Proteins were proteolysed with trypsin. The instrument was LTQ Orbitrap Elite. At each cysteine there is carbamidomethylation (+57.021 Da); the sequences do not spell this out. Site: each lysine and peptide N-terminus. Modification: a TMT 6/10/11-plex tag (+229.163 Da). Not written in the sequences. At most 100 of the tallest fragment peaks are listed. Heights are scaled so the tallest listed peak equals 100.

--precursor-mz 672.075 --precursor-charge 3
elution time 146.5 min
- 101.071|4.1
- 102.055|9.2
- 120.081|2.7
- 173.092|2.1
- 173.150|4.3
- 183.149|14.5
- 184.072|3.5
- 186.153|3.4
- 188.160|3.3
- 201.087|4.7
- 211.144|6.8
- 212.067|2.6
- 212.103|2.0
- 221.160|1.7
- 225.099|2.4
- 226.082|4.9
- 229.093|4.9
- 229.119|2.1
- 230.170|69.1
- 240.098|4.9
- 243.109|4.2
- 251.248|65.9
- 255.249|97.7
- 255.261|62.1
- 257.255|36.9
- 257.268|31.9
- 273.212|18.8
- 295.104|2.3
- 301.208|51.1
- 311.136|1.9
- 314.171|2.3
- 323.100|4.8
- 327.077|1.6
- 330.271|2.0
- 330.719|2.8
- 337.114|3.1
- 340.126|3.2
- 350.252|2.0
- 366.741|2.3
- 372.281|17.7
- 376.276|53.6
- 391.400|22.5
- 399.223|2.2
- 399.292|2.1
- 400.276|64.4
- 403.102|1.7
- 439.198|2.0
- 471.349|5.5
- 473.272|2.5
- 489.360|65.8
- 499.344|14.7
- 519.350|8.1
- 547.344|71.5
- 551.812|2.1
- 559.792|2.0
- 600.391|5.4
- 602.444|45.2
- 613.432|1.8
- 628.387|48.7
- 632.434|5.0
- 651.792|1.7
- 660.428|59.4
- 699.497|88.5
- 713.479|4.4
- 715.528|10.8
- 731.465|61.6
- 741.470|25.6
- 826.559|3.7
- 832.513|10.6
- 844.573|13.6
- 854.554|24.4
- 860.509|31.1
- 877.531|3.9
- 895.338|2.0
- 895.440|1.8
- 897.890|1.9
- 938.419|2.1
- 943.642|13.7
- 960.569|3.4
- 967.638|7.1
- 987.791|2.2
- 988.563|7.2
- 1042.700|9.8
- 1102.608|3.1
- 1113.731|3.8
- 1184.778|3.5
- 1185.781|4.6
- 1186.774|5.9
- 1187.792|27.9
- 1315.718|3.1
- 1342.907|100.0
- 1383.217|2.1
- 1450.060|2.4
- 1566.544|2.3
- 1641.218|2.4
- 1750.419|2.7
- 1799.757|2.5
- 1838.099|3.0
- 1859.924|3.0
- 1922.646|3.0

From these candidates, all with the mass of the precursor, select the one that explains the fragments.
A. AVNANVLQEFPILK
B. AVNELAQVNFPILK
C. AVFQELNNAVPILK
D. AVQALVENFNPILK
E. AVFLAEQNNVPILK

E fits best. A count of matched b and y ions gives 8 for A, 8 for B, 9 for C, 8 for D and 14 for E.

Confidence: confident
Fragment annotation:
mz,ion
101.071,Q immonium
102.055,E immonium
120.081,F immonium
173.092,int. AE-CO
183.149,int. PI-CO
201.087,int. AE
211.144,int. PI
229.093,int. NN
230.170,whole tag
243.109,int. QN
273.212,a1
301.208,b1
314.171,int. LAE
350.252,y4++
372.281,a2
376.276,y1
400.276,b2
471.349,y2-H2O
489.360,y2
519.350,a3
547.344,b3
602.444,y3
632.434,a4
660.428,b4
699.497,y4
731.465,b5
832.513,a6
860.509,b6
960.569,a7
988.563,b7
1102.608,b8
1315.718,b10